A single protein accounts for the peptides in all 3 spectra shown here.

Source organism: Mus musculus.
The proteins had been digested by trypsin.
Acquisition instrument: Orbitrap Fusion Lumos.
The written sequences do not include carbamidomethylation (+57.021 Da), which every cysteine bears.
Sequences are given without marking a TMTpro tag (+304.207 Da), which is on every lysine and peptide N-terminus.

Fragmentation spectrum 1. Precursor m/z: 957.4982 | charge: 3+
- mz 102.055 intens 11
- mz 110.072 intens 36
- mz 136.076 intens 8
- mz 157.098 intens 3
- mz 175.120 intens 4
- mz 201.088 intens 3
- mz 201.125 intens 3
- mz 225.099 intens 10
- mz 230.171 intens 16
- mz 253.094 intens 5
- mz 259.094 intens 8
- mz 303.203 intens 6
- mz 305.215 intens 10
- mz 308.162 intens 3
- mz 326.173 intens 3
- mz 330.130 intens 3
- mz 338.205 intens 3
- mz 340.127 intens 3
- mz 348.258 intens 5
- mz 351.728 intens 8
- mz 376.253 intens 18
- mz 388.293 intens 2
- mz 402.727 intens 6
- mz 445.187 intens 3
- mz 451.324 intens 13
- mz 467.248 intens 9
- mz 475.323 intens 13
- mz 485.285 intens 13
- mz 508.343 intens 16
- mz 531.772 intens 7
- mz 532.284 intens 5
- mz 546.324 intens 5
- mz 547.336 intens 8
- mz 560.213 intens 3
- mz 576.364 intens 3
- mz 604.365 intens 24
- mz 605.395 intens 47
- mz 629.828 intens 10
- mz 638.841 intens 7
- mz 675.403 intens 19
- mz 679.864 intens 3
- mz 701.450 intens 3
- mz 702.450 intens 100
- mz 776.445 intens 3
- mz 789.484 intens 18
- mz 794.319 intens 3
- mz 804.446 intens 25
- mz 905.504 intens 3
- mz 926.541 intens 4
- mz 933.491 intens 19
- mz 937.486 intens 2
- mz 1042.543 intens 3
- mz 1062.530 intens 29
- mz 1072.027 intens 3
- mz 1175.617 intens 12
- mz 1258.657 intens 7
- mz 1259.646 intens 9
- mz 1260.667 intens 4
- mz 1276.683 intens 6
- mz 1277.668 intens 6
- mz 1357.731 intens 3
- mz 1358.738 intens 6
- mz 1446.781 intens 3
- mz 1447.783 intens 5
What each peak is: imm. E = 102.06 | imm. H = 110.07 | imm. Y = 136.08 | internal EA = 201.09 | internal TV = 201.13 | internal HS = 225.10 | internal DH = 253.09 | internal EE = 259.09 | y3++ = 303.20 | intact tag = 305.22 | internal EAE = 330.13 | internal DHS = 340.13 | a1+ = 348.26 | y4++ = 351.73 | b1+ = 376.25 | y1+ = 451.32 | b2+ = 475.32 | y2+ = 508.34 | a3+ = 576.36 | b3+ = 604.37 | y3+ = 605.40 | b4+ = 675.40 | y4+ = 702.45 | y5+ = 789.48 | b5+ = 804.45 | y6+ = 926.54 | b6+ = 933.49 | b7+ = 1062.53 | b8+ = 1175.62 | b9-H2O+ = 1258.66 | b10-H2O+ = 1357.73 | b11+ = 1446.78 | b11+ iso1 = 1447.78
Peptide call: AVEAEEELTVAYGYDHSPPGK
ID confidence: secure
Could also be: none

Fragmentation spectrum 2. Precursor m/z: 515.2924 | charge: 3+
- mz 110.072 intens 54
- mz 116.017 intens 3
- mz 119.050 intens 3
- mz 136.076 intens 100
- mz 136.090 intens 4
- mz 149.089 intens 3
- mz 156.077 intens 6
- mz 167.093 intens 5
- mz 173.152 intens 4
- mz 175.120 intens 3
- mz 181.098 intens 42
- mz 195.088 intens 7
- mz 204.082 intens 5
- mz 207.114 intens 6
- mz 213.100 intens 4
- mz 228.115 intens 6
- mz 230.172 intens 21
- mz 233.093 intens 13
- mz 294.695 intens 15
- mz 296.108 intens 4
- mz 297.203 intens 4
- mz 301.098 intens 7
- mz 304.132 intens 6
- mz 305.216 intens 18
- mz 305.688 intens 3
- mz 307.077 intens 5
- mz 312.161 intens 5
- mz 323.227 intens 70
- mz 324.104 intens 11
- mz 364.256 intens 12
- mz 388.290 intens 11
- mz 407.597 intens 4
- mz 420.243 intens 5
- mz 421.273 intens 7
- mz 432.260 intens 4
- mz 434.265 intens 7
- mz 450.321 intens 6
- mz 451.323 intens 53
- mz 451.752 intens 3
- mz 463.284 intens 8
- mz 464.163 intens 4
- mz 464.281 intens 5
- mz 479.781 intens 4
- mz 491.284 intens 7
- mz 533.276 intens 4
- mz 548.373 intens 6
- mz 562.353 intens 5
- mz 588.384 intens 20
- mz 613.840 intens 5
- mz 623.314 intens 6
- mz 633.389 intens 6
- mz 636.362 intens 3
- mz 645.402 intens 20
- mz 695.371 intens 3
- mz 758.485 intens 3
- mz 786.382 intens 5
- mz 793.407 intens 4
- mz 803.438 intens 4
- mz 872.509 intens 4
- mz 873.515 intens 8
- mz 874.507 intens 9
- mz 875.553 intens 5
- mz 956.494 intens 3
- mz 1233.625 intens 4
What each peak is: imm. H = 110.07 | imm. Y = 136.08 | y2++ = 294.70 | intact tag = 305.22 | y1+ = 451.32 | y2+ = 588.38 | y3+ = 645.40 | y4+ = 758.49 | b4+ = 786.38 | b6+ = 956.49
Peptide call: YCASLGHK
ID confidence: probable
Could also be: none

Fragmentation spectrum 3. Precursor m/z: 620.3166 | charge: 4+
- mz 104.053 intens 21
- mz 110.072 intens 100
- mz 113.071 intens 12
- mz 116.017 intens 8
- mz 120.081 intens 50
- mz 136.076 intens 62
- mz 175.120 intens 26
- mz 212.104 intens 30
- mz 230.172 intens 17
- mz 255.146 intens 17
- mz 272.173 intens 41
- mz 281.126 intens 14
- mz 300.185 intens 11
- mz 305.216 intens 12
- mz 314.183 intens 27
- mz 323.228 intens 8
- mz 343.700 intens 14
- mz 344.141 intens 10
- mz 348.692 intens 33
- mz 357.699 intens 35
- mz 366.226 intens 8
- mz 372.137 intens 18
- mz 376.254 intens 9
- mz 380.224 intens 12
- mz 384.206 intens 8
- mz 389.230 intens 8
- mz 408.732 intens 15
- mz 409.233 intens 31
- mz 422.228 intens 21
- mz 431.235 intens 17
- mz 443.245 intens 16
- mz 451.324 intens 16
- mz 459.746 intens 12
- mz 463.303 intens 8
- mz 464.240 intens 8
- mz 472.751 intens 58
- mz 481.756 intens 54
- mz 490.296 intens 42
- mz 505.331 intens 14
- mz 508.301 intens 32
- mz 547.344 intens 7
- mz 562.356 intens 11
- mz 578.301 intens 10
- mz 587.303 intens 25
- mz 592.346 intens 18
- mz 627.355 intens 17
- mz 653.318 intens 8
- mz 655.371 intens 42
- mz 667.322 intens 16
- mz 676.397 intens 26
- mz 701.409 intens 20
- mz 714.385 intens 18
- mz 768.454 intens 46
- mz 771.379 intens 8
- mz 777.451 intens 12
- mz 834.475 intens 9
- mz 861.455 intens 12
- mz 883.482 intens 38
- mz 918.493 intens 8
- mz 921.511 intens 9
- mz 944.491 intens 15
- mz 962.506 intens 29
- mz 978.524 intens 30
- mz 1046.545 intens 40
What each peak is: imm. H = 110.07 | imm. F = 120.08 | imm. Y = 136.08 | y1+ = 175.12 | internal PN = 212.10 | y2-NH3+ = 255.15 | y2+ = 272.17 | intact tag = 305.22 | b3++ = 314.18 | b4-H2O++ = 348.69 | b4++ = 357.70 | internal PNC = 372.14 | b1+ = 376.25 | internal FVH = 384.21 | y3+ = 409.23 | b5-H2O++ = 422.23 | b5++ = 431.24 | b6-H2O++ = 472.75 | b6++ = 481.76 | b2+ = 490.30 | y4+ = 508.30 | b8-H2O++ = 578.30 | b8++ = 587.30 | b3+ = 627.36 | y10++ = 653.32 | y5+ = 655.37 | b9++ = 667.32 | b4+ = 714.39 | y6+ = 768.45 | b5+ = 861.46 | y7+ = 883.48 | b6-H2O+ = 944.49 | b6+ = 962.51 | y8+ = 1046.55
Peptide call: ANHSFTPNCVYDLFVHPR
ID confidence: secure
Could also be: none

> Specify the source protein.
Histone-lysine N-methyltransferase SETD7 (Setd7, Q8VHL1).

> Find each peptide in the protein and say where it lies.
YCASLGHK (287-294), ANHSFTPNCVYDLFVHPR (295-312), AVEAEEELTVAYGYDHSPPGK (324-344).

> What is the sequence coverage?
The sequence coverage is 47 of 366 residues, equal to 13%.